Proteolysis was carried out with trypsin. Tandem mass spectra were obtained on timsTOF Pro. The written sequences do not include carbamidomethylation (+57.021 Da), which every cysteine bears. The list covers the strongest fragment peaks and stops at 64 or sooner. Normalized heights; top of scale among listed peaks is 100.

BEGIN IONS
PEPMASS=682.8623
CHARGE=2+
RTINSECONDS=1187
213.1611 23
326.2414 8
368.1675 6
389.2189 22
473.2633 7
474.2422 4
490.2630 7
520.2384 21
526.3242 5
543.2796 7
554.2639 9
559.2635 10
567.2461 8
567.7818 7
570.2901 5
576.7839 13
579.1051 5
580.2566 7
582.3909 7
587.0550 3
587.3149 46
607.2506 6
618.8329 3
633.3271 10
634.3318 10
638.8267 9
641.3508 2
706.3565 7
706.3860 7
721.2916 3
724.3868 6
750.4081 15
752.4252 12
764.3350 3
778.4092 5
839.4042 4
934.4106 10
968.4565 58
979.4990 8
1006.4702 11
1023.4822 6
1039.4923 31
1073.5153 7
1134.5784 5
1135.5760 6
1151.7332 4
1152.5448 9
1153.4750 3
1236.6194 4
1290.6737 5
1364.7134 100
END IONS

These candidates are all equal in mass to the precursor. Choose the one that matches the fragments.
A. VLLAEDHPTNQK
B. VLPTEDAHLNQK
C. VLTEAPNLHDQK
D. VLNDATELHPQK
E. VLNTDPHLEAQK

VLLAEDHPTNQK, option A. Matched b and y fragment ions: 16 for A, 5 for B, 4 for C, 4 for D and 5 for E.

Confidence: high
Peak labels:
389.2189	y3
490.2630	y4
587.3149	y5
724.3868	y6
839.4042	y7
968.4565	y8
1039.4923	y9
520.2384	y9++
1152.5448	y10
576.7839	y10++
633.3271	y11++
213.1611	b2
326.2414	b3
526.3242	b5
641.3508	b6
778.4092	b7
570.2901	y5-NH3
706.3565	y6-H2O
567.7818	y10-H2O++
1073.5153	b10-NH3
1364.7134	precursor